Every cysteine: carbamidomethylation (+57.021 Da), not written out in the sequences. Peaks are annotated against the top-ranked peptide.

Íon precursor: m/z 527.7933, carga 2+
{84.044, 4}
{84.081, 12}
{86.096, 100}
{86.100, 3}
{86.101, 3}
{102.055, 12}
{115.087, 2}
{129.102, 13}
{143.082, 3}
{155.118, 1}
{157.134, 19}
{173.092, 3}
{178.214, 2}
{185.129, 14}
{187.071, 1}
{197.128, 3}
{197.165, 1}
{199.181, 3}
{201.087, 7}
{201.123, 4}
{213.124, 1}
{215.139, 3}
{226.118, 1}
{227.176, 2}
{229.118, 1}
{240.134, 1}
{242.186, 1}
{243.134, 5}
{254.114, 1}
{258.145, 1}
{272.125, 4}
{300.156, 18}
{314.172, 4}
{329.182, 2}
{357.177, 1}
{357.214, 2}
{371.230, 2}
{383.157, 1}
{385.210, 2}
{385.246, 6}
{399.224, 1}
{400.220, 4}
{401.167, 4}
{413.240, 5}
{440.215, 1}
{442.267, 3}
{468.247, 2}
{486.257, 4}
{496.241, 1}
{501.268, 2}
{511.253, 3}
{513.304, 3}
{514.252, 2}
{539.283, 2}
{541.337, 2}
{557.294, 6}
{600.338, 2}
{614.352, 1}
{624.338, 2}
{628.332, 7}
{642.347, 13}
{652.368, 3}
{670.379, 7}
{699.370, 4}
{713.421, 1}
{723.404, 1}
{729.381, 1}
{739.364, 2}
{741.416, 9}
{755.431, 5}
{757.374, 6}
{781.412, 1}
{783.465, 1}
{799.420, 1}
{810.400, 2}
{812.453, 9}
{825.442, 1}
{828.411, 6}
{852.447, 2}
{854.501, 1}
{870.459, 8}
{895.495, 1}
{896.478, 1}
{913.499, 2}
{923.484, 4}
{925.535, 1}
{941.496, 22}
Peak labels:
mz,ion
642.347,y5
757.374,y6 +N(+0.98)
828.411,y7 +A
941.496,y8 +I
227.176,b2 +II
413.240,b4 +AN(+0.98)
511.253,y4-H2O
624.338,y5-H2O
739.364,y6-H2O
810.400,y7-H2O
923.484,y8-H2O
199.181,a2
385.246,a4
300.156,internal IAN(+0.98)
86.096,L/I immonium
Best candidate: IIAN(+0.98)IYLSF
Assignment confidence: probable
Could also be: none close
Modifications: deamidation on N4
Elemental formula: C52H79N9O14
Calculated mass: 1053.5746 Da
Mass error: -2.5 ppm
Intensity explained: 44%
Order not fixed by the main ion series: I5-F9

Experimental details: Organism(s): Borreliella burgdorferi. Recorded for this sample: run type: fraction series; strain: B31-5A4; extract: total proteome, high pH reversed-phase fractionation; fraction: fraction 11.